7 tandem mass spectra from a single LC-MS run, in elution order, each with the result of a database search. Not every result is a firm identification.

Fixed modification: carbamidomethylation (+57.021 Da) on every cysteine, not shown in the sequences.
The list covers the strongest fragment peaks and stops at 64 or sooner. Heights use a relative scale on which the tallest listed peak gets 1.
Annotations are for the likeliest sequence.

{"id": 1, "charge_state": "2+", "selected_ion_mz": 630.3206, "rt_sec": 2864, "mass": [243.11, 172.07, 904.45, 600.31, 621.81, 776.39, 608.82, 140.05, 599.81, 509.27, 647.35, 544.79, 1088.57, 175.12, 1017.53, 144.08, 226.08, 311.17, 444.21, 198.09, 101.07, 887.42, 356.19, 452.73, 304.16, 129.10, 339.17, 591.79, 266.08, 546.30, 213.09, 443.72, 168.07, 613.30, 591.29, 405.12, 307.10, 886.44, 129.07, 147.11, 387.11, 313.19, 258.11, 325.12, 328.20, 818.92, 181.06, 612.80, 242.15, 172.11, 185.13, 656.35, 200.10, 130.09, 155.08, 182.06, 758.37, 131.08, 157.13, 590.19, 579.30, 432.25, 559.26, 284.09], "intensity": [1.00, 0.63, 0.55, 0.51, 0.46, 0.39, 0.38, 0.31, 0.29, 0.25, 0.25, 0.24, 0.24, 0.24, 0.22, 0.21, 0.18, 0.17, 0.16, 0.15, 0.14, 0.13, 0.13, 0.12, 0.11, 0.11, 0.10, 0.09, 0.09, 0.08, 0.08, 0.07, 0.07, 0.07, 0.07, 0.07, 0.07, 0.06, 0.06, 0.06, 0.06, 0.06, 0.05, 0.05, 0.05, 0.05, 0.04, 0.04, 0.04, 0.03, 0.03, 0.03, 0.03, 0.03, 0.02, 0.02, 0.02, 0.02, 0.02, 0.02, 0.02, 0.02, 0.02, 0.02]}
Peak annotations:
175.12 y1
304.16 y2
432.25 y3
546.30 y4
647.35 y5
776.39 y6
904.45 y7
452.73 y7++
1017.53 y8
509.27 y8++
1088.57 y9
544.79 y9++
172.07 b1
243.11 b2
356.19 b3
613.30 b5
758.37 y6-H2O
886.44 y7-H2O
887.42 y7-NH3
443.72 y7-H2O++
444.21 y7-NH3++
226.08 b2-NH3
339.17 b3-NH3
144.08 a1
328.20 a3
621.81 precursor-NH3++
157.13 internal AL-CO
185.13 internal AL
242.15 internal LQ
258.11 internal QE
313.19 internal ALQ
101.07 imm(Q)
Likeliest peptide: [Carbamyl]-QALQETNKER
Confidence: fairly high
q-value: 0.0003

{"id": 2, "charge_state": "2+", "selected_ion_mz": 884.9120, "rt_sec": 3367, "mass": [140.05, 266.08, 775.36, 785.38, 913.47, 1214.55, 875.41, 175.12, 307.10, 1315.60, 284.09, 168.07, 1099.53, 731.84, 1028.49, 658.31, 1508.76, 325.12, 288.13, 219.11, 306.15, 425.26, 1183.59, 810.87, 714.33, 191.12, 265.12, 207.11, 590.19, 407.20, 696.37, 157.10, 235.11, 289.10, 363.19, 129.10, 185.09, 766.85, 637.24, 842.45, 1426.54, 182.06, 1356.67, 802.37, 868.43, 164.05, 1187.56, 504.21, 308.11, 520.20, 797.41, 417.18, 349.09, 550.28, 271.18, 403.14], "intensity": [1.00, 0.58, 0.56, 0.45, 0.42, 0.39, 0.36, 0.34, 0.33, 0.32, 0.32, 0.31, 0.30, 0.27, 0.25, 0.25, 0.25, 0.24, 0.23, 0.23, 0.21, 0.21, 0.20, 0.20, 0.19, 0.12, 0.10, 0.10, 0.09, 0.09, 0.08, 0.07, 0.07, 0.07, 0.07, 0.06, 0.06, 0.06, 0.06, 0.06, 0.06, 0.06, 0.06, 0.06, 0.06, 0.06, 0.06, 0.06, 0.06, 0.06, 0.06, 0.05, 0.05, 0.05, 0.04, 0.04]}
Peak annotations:
175.12 y1
425.26 y3
714.33 y5
785.38 y6
913.47 y7
1028.49 y8
1099.53 y9
550.28 y9++
1214.55 y10
1315.60 y11
658.31 y11++
731.84 y12++
775.36 y13++
810.87 y14++
219.11 b2
306.15 b3
271.18 y2-NH3
766.85 y13-NH3++
802.37 y14-NH3++
288.13 b3-H2O
191.12 a2
875.41 precursor-H2O++
207.11 internal SF-CO
235.11 internal SF
Likeliest peptide: FASFTDADKACEHIR at M+1
Confidence: high
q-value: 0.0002

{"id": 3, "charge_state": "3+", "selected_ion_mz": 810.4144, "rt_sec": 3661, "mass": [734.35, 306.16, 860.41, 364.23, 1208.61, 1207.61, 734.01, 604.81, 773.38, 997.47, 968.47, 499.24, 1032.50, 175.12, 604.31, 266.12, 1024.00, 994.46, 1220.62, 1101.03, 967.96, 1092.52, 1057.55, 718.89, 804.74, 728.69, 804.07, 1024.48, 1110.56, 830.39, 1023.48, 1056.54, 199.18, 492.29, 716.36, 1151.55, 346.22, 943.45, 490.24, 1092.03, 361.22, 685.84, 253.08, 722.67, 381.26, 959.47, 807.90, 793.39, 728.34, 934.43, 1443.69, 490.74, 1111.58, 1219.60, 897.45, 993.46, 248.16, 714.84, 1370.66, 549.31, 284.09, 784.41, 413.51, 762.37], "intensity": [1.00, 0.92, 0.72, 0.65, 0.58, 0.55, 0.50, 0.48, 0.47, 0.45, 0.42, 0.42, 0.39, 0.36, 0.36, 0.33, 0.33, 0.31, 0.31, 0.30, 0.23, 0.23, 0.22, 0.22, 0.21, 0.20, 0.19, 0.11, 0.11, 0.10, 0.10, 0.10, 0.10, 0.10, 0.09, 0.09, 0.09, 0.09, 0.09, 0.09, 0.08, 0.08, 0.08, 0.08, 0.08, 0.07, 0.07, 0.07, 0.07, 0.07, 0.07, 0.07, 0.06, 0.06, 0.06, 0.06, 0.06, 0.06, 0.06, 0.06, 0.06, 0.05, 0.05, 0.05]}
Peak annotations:
175.12 y1
361.22 y3
716.36 y6
773.38 y7
860.41 y8
997.47 y9
499.24 y9++
1110.56 y10
1207.61 y11
604.31 y11++
1370.66 y12
685.84 y12++
967.96 y18++
364.23 b3
492.29 b4
549.31 b5
1056.54 b10
1219.60 b11
490.24 y9-H2O++
1092.52 y10-H2O
959.47 y18-NH3++
1023.48 y19-NH3++
346.22 b3-H2O
897.45 b8-NH3
968.47 b9-NH3
1024.48 b19-H2O++
199.18 a2
266.12 internal HQ
604.81 y11++ isotope
1057.55 b10 isotope
1208.61 y11 isotope
Likeliest peptide: LIHQGTYTAAYPLHSGPEEVSR at M+3
Confidence: high
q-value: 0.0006

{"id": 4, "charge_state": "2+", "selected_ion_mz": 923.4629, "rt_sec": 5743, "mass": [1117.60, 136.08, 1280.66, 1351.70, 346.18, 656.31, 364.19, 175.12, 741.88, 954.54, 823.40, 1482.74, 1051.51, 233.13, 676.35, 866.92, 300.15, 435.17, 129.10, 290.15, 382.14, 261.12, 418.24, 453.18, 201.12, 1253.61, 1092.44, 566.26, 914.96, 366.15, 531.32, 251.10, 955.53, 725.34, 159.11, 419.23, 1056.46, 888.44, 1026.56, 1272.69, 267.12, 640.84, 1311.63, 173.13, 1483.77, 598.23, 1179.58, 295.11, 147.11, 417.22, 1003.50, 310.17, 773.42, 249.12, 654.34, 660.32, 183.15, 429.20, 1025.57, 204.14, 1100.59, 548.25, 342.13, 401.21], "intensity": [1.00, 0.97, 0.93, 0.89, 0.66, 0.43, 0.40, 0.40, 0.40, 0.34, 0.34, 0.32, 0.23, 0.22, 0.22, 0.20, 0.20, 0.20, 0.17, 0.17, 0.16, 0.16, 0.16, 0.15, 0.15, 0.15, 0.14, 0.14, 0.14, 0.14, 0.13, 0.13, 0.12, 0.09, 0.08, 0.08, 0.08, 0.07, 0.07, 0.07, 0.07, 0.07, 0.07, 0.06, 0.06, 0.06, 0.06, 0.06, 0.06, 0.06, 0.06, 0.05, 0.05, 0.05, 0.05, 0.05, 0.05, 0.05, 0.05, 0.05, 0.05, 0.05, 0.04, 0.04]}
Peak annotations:
175.12 y1
290.15 y2
418.24 y3
531.32 y4
954.54 y8
1117.60 y9
1280.66 y10
640.84 y10++
1351.70 y11
676.35 y11++
1482.74 y12
741.88 y12++
823.40 y13++
866.92 y14++
201.12 b2
364.19 b3
566.26 b5
401.21 y3-NH3
346.18 b3-H2O
548.25 b5-H2O
173.13 a2
914.96 precursor-NH3++
251.10 internal SY
267.12 internal YM-CO
295.11 internal YM
366.15 internal YMA
382.14 internal SYM
453.18 internal SYMA
136.08 imm(Y)
Likeliest peptide: LSYMAYYN[Ammonia-loss]NLVLKDR
Confidence: very low
Next best: LSYMAYYNN[Ammonia-loss]LVLKDR (very low)
Same sequence; the site is what is uncertain.

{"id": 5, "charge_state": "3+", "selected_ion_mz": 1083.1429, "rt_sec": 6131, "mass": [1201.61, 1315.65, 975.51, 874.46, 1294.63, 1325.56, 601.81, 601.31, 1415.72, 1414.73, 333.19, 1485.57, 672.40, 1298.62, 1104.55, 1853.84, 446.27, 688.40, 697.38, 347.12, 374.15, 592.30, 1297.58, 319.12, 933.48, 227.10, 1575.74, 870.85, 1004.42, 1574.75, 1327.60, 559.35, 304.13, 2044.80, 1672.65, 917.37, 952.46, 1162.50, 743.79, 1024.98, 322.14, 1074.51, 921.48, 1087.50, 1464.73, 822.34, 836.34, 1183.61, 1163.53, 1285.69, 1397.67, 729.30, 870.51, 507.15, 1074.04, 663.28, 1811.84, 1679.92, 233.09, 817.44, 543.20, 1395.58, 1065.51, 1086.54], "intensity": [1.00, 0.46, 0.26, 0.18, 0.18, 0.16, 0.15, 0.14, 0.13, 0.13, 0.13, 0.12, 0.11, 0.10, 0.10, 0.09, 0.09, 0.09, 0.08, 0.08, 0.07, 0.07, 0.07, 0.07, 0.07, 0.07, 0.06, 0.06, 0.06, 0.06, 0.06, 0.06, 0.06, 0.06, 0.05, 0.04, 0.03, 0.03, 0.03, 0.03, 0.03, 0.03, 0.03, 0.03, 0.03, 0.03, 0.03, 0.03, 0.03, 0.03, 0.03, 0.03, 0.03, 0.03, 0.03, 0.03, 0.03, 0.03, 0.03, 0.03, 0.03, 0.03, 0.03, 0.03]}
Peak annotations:
1201.61 y10
601.31 y10++
1297.58 y23++
1298.62 y11-H2O
601.81 y10++ isotope
Likeliest peptide: AGSEYGSMEEAFKGAVDEAN[Deamidated]SRASVHTQCR at M+2
Confidence: very low

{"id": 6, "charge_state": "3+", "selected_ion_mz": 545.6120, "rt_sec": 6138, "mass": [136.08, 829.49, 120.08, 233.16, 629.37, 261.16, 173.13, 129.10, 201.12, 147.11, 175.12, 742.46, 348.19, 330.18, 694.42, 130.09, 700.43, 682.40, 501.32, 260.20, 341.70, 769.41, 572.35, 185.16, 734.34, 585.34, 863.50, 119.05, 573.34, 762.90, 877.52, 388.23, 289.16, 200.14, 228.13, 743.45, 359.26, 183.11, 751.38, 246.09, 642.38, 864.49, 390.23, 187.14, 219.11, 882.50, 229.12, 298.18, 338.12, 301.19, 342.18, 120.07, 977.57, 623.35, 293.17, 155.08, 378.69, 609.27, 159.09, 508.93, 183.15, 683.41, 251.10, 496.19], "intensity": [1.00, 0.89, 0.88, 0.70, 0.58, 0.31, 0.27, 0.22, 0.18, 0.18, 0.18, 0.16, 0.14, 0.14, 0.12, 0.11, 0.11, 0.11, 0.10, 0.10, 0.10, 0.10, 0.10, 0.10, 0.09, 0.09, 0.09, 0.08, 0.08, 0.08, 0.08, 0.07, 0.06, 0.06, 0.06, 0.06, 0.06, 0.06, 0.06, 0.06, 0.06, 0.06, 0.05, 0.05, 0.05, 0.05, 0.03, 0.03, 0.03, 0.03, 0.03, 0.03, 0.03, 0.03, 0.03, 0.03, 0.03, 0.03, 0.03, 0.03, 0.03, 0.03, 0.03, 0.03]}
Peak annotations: no assignments
Likeliest peptide: no reliable match

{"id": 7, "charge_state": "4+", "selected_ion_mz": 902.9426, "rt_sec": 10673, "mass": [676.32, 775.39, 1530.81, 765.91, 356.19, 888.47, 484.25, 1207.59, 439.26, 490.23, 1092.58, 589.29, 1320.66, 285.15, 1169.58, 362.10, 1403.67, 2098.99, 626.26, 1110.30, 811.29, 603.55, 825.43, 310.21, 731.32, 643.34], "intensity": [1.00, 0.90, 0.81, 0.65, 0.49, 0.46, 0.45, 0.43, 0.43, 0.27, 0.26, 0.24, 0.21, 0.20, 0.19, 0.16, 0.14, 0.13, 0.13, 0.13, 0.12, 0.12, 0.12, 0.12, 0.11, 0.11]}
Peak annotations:
490.23 y4
589.29 y5
676.32 y6
775.39 y7
888.47 y8
1092.58 y10
1207.59 y11
1320.66 y12
1530.81 y14
765.91 y14++
285.15 b3
356.19 b4
484.25 b5
1169.58 b11
310.21 internal VPL
362.10 internal DDM
439.26 internal PLLD
Likeliest peptide: GNLAQPQMMVVSDVDDMFVPLLDGFLVSVDEAR at M+1
Confidence: fairly high
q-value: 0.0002

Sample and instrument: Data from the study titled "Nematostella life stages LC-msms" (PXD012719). The sample under study is from Nematostella vectensis. Protein cleavage by trypsin. MS instrument: Q Exactive | fragmentation: HCD.